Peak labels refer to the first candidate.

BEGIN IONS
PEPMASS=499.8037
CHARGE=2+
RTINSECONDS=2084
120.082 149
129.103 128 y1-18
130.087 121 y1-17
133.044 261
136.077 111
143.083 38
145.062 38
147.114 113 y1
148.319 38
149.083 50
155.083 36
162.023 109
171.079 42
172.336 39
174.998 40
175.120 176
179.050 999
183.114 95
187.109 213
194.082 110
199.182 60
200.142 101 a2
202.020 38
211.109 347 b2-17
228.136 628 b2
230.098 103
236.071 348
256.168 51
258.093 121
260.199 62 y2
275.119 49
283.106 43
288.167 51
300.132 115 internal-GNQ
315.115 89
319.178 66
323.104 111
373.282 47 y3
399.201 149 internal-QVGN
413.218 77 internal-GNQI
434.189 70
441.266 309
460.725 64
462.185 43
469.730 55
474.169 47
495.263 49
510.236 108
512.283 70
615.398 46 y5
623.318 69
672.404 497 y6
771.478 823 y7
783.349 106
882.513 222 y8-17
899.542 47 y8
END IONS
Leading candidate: VQVGNQILK - 99%
PTMs: none | Formula: C44H79N13O13 | Monoisotopic mass: 997.5920 Da | Precursor error: +0.8 ppm | Share of listed intensity explained: 43% | Backbone bonds with an ion: 7 of 8 | Neutral mass: 997.593 Da | Order not fixed by the main ion series: N5-Q6

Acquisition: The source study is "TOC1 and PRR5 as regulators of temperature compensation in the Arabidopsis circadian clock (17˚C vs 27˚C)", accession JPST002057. This one is from Arabidopsis thaliana. Enzyme: trypsin. Instrument and fragmentation method: Orbitrap Exploris 480, HCD.